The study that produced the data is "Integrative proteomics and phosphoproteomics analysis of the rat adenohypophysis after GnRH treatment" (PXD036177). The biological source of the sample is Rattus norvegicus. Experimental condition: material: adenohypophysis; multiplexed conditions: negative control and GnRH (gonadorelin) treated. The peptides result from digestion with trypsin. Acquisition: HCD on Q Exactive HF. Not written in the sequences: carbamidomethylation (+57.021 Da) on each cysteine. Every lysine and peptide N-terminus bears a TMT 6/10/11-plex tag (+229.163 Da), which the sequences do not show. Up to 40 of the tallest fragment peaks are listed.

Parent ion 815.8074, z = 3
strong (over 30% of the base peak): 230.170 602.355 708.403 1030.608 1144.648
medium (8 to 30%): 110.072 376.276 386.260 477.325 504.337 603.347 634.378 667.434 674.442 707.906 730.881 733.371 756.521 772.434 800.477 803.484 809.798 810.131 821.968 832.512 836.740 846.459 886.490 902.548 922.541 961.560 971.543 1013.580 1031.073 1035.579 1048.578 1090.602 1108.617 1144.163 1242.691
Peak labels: 230.170: cleaved tag; 376.276: y1; 386.260: b2; 504.337: y2; 674.442: y4; 708.403: b9++; 733.371: b5; 772.434: b10++; 800.477: y10++; 803.484: y5; 809.798: parent-H2O+++; 810.131: parent-NH3+++; 821.968: b11++; 846.459: b6; 886.490: b12++; 902.548: y6; 922.541: y12++; 971.543: b14++; 1013.580: y7-NH3; 1030.608: y7; 1035.579: b15++; 1242.691: y9
Candidates, best first:
- GVTDMIKPDQVEGIQK (prob. 0.99)
Modifications: only the fixed ones | Precursor error: +3.5 ppm | Explained intensity: 63% | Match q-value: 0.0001 | Residues the ladder does not order: G1-V2, T3-D4, P8-D9, G13-I14